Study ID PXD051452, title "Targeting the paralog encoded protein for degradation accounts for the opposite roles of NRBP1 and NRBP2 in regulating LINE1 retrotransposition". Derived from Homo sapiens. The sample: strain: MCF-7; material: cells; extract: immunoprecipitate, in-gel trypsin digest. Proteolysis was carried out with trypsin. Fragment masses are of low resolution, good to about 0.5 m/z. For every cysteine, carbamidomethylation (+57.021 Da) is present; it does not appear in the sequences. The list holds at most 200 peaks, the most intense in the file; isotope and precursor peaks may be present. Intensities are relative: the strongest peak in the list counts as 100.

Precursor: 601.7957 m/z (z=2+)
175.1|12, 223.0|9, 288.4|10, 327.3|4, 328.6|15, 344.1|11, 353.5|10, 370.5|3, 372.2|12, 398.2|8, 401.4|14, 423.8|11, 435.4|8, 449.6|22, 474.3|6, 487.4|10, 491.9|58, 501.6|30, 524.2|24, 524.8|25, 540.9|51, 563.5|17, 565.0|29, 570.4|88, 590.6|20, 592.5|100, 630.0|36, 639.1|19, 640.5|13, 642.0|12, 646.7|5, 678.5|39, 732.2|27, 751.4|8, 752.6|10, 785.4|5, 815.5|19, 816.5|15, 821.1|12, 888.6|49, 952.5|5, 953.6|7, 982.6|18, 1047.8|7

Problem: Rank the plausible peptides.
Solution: HLHHDAGIM(ox)R [0.99]

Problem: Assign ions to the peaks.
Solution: 175.1 y_1; 370.5 b_3-H2O; 435.4 y_3; 474.3 y_4-H2O; 563.5 y_5; 592.5 prec-H2O^2+; 640.5 b_5; 678.5 y_6; 751.4 b_7-NH3; 815.5 y_7; 952.5 y_8; 1047.8 y_9-H2O

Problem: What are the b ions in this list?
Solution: b5.

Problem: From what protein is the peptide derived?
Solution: Golgin subfamily B member 1 (GOLGB1, Q14789), residues 2686 to 2695.

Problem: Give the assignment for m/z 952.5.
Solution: The peak at m/z 952.5 is assigned to y_8, which represents the last 8 residues (HHDAGIMR), charge 1+.

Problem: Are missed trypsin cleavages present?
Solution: Count: 0.